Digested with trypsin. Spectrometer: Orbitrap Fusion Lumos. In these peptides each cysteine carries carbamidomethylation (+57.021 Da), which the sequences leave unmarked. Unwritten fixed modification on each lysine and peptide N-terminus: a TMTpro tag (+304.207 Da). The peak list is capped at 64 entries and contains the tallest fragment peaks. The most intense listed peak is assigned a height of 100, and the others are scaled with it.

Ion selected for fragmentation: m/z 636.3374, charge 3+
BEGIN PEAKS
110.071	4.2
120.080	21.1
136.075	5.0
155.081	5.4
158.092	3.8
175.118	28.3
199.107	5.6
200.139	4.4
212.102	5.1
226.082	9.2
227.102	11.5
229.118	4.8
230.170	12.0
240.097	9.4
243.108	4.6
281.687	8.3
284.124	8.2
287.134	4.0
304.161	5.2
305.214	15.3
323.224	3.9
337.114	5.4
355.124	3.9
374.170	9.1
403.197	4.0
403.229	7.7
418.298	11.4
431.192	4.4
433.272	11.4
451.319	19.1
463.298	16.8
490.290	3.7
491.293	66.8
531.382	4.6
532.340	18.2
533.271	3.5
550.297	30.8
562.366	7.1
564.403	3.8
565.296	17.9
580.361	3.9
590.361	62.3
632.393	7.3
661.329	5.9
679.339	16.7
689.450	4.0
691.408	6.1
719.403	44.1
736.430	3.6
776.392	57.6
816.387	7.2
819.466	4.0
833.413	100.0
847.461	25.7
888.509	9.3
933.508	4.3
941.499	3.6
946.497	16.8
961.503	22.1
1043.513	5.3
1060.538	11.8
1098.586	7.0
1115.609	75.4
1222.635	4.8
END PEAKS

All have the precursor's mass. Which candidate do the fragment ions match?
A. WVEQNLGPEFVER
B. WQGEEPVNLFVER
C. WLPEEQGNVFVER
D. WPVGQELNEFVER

Answer: A

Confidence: confident
What each peak is: 175.118 y1+, 304.161 y2+, 403.229 y3+, 550.297 y4+, 679.339 y5+, 776.392 y6+, 833.413 y7+, 946.497 y8+, 1060.538 y9+, 491.293 b1+, 590.361 b2+, 719.403 b3+, 847.461 b4+, 961.503 b5+, 158.092 y1-NH3+, 287.134 y2-NH3+, 533.271 y4-NH3+, 661.329 y5-H2O+, 816.387 y7-NH3+, 1043.513 y9-NH3+, 463.298 a1+, 562.366 a2+, 691.408 a3+, 819.466 a4+, 933.508 a5+, 155.081 internal GP, 199.107 internal PE-CO, 227.102 internal PE, 229.118 internal VE, 243.108 internal QN, 284.124 internal GPE, 374.170 internal PEF, 431.192 internal GPEF, 120.080 immonium F, 305.214 tag ion